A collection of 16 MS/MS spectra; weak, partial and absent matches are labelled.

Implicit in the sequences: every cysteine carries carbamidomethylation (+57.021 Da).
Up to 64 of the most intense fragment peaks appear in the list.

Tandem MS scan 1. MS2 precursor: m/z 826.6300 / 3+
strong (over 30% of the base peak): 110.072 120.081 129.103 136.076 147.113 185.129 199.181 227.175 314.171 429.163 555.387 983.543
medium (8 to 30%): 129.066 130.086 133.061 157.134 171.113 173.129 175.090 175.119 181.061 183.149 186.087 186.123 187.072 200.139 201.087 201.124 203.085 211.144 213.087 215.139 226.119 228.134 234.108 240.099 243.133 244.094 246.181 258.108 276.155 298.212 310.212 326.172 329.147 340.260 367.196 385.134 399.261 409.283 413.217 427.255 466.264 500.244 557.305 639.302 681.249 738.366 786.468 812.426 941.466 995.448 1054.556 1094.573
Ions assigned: -
Likeliest peptide: not identified

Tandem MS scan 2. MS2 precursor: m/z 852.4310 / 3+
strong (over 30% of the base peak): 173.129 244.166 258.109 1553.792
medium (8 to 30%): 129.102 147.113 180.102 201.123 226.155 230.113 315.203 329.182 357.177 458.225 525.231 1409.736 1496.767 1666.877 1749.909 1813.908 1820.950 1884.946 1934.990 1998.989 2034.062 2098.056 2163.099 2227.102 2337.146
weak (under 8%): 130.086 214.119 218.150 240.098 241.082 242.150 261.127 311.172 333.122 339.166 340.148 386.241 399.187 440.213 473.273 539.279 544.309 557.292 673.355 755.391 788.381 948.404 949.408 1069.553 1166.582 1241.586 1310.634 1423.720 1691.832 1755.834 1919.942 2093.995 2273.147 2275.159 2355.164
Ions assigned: -
Likeliest peptide: no reliable match

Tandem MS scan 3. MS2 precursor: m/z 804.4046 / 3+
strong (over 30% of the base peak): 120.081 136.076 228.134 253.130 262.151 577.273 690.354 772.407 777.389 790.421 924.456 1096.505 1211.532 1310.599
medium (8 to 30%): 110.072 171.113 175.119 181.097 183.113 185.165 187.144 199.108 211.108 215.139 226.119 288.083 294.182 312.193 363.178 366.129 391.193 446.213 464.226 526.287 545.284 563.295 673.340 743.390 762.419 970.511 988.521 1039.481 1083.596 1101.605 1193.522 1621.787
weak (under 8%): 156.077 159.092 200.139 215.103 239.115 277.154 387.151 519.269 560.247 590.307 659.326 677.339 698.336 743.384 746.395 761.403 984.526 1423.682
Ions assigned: 175.119 = y1 | 262.151 = y2 | 391.193 = y3 | 577.273 = y4 | 690.354 = y5 | 777.389 = y6 | 924.456 = y7 | 1039.481 = y8 | 1096.505 = y9 | 1211.532 = y10 | 1310.599 = y11 | 1423.682 = y12 | 1621.787 = y14 | 228.134 = b2 | 590.307 = b5 | 790.421 = b7 | 988.521 = b9 | 1101.605 = b10 | 560.247 = y4-NH3 | 1193.522 = y10-H2O | 211.108 = b2-NH3 | 673.340 = b6-H2O | 772.407 = b7-H2O | 970.511 = b9-H2O | 1083.596 = b10-H2O | 200.139 = a2 | 171.113 = internal PT-CO | 181.097 = internal PT-H2O | 187.144 = internal TL-CO | 199.108 = internal PT | 215.103 = internal VD | 215.139 = internal TL | 226.119 = internal PQ | 239.115 = internal HT | 288.083 = internal DGD | 294.182 = internal PTL-H2O | 312.193 = internal PTL | 363.178 = internal PQH | 387.151 = internal VDGD | 464.226 = internal PQHT | 526.287 = internal PTLVD | 563.295 = internal PQHTV | 110.072 = H immonium | 120.081 = F immonium | 159.092 = W immonium
Likeliest peptide: LNPQHTVPTLVDGDFSLWESR - 99%
Modifications: none; Calculated monoisotopic mass: 2410.1917 Da

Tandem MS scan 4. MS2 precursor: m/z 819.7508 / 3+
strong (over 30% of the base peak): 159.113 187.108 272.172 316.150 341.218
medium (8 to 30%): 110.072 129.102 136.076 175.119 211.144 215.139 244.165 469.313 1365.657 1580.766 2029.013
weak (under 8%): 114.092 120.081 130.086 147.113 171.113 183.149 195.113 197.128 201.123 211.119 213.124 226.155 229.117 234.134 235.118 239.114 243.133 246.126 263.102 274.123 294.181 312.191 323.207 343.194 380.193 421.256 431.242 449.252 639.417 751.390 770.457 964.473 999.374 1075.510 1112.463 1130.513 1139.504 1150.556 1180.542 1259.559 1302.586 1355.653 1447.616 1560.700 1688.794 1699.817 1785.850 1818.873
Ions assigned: -
Likeliest peptide: unidentified

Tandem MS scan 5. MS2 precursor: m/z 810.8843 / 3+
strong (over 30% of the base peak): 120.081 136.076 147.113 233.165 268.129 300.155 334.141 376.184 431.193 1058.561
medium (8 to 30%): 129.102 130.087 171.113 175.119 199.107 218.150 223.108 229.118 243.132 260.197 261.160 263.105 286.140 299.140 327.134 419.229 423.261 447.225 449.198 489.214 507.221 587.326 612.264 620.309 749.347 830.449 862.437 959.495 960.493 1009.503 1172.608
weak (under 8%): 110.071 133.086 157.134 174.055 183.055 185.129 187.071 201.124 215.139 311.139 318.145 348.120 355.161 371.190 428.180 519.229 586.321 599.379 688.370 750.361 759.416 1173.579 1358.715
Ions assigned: -
Likeliest peptide: no reliable match

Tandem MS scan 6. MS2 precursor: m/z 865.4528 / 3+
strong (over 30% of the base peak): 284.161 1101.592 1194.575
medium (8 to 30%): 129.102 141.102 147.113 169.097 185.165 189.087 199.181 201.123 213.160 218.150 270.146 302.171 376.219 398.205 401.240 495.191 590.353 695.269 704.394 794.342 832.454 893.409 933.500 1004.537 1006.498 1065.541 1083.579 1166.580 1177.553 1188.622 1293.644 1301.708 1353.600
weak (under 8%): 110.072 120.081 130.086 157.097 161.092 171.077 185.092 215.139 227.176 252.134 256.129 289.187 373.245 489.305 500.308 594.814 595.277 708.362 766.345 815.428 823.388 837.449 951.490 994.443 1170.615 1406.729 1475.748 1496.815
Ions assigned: 147.113 = y1 | 1188.622 = y10 | 594.814 = y10++ | 189.087 = b2 | 302.171 = b3 | 401.240 = b4 | 951.490 = b9 | 1406.729 = b13 | 129.102 = y1-H2O | 130.086 = y1-NH3 | 171.077 = b2-H2O | 284.161 = b3-H2O | 933.500 = b9-H2O | 161.092 = a2 | 373.245 = a4 | 110.072 = H immonium
Likeliest peptide: TSIVHRAGETEPKEWTRPDSIGK - 60%; alternatively anything else - 40%

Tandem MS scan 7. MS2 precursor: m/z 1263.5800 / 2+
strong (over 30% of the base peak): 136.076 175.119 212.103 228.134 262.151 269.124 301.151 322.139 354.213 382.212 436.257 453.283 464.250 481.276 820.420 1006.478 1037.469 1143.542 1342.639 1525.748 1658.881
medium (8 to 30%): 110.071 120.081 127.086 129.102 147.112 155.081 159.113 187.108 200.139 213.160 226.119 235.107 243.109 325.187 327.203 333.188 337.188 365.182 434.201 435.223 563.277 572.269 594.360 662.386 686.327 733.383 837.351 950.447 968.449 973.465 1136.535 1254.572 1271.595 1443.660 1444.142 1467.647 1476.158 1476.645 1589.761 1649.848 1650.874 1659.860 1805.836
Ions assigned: -
Likeliest peptide: unidentified

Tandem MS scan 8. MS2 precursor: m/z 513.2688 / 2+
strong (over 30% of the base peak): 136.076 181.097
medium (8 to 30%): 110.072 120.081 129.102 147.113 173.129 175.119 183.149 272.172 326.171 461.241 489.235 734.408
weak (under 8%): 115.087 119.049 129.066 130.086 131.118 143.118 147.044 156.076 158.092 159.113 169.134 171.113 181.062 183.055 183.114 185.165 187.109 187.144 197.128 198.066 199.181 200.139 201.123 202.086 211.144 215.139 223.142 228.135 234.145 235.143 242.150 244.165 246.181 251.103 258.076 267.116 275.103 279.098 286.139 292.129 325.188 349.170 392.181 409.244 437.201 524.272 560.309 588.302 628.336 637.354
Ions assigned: 147.113 = y1 | 246.181 = y2 | 409.244 = y3 | 524.272 = y4 | 637.354 = y5 | 734.408 = y6 | 292.129 = b2 | 129.102 = y1-H2O | 130.086 = y1-NH3 | 275.103 = b2-NH3 | 326.171 = internal PLD | 392.181 = internal LDY | 489.235 = internal PLDY | 588.302 = internal PLDYV | 136.076 = Y immonium
Likeliest peptide: YQPLDYVK - 95%
Modifications: none; Calculated monoisotopic mass: 1024.5229 Da

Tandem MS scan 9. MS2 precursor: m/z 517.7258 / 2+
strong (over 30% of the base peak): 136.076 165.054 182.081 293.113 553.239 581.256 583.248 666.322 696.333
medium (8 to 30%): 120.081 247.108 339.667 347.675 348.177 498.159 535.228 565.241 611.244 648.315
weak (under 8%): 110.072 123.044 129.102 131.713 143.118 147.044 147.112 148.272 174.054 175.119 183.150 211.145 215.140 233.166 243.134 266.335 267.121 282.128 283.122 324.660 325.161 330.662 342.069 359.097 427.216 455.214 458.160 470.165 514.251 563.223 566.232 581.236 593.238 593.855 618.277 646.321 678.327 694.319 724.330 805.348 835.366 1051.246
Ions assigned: -
Likeliest peptide: no peptide assigned

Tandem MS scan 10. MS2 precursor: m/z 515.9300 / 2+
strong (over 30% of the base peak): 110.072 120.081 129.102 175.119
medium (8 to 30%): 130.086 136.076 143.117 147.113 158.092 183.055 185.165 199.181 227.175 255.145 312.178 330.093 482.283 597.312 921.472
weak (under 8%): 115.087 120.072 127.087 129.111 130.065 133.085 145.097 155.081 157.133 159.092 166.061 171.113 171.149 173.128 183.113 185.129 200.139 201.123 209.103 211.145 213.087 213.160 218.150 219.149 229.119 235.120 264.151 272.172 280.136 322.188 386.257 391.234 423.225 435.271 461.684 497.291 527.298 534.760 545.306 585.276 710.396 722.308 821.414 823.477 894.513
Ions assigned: -
Likeliest peptide: no peptide assigned

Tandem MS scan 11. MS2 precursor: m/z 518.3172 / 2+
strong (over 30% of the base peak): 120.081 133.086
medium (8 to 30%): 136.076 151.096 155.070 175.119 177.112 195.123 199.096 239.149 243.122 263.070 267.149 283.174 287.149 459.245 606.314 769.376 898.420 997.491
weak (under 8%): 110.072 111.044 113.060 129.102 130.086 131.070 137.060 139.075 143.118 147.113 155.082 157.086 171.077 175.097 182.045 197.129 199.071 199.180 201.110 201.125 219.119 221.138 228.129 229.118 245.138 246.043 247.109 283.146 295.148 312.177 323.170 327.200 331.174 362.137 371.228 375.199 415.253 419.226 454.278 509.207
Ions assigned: -
Likeliest peptide: no peptide assigned

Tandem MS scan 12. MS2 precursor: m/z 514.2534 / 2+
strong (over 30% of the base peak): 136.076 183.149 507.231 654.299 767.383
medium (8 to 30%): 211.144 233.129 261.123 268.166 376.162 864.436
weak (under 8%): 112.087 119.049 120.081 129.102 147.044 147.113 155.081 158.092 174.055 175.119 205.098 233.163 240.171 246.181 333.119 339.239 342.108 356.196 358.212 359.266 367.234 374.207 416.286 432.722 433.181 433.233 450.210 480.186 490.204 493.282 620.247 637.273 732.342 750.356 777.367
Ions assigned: -
Likeliest peptide: unassigned

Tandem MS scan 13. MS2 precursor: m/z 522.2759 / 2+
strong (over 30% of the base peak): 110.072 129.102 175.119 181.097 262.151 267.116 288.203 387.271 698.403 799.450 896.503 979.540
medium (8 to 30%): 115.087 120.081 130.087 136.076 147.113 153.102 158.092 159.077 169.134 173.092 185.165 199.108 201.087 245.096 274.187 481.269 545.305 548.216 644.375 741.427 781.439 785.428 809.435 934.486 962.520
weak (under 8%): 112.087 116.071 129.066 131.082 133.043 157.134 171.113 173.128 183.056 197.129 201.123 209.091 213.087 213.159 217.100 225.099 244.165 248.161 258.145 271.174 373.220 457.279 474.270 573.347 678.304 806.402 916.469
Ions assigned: -
Likeliest peptide: no reliable match

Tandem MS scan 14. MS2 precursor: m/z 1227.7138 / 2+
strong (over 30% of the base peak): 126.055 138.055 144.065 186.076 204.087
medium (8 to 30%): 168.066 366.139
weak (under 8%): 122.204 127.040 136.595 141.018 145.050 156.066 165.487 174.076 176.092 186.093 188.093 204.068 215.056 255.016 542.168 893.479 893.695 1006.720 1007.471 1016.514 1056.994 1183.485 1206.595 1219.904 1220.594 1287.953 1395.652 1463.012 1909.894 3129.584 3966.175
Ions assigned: -
Likeliest peptide: no reliable match

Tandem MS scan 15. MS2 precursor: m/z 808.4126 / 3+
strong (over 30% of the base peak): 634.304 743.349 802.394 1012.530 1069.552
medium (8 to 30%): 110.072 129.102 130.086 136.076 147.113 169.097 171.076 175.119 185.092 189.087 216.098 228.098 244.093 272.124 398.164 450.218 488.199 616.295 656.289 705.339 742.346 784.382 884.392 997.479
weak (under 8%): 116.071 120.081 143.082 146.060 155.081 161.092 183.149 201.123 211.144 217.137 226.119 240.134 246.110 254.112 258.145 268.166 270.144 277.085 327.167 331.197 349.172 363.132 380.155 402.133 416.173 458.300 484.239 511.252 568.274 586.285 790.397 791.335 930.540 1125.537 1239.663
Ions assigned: -
Likeliest peptide: no reliable match

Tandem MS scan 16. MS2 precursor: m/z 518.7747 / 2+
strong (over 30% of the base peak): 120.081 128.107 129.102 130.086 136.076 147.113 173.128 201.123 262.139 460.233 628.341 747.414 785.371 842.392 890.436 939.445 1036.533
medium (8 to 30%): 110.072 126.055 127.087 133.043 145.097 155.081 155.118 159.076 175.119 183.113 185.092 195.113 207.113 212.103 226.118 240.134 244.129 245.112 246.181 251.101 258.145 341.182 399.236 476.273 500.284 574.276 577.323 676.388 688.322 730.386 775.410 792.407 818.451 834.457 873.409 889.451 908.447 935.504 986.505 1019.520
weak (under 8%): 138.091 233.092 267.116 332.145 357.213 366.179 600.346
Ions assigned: 147.113 = y1 | 262.139 = y2 | 399.236 = b3 | 500.284 = b4 | 628.341 = b6 | 775.410 = b7 | 890.436 = b8 | 129.102 = y1-H2O | 130.086 = y1-NH3 | 244.129 = y2-H2O | 245.112 = y2-NH3 | 873.409 = b8-NH3 | 600.346 = a6 | 747.414 = a7 | 120.081 = F immonium
Likeliest peptide: RLETAGFDK - 80%; alternatively anything else - 20%

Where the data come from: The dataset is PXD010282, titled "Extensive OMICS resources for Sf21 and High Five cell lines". Organisms in this study: Spodoptera frugiperda and Trichoplusia ni. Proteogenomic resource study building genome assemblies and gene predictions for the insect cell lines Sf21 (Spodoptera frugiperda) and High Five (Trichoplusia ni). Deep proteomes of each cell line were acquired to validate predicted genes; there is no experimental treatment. Enzyme: trypsin. Fragments with a clear isotope pattern were recalculated as singly charged ions.